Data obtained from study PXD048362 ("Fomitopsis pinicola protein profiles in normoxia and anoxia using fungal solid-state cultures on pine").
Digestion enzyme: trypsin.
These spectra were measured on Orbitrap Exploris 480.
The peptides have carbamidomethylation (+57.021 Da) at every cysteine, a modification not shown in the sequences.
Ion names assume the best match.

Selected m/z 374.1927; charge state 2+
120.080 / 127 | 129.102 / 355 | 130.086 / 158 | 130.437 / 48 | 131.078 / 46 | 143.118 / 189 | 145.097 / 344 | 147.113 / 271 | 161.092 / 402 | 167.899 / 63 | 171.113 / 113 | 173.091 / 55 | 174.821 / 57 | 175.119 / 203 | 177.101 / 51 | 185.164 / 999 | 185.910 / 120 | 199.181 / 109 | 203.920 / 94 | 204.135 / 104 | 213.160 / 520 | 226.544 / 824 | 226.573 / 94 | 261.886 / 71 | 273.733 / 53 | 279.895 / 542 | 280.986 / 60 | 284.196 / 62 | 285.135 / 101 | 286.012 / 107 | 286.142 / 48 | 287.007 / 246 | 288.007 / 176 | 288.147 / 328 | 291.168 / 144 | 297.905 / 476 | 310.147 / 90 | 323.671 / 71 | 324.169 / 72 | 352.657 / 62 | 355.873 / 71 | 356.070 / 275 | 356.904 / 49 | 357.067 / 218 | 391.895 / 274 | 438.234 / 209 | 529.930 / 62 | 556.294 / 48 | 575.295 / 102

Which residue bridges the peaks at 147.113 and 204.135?
The two peaks differ by 57.022; this matches glycine (G), residue mass 57.021.

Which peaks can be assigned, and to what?
120.080 Imm-F, 129.102 y1-H2O, 130.086 y1-NH3, 145.097 a2, 147.113 y1, 173.091 b2, 204.135 y2, 288.147 y5^2+, 291.168 y3, 310.147 b3, 323.671 y6^2+, 438.234 y4, 575.295 y5

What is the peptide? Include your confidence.
1) TAHFSGK | near certain

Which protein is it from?
Uncharacterized protein (FOMPIDRAFT_1126211, S8FAD6, Fomitopsis schrenkii), residues 210 to 216.

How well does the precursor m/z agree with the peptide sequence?
The calculated m/z comes out at 374.1928, for an error of -0.4 ppm.

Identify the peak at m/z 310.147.
m/z 310.147 is b3: the first 3 residues (TAH), charge 1+.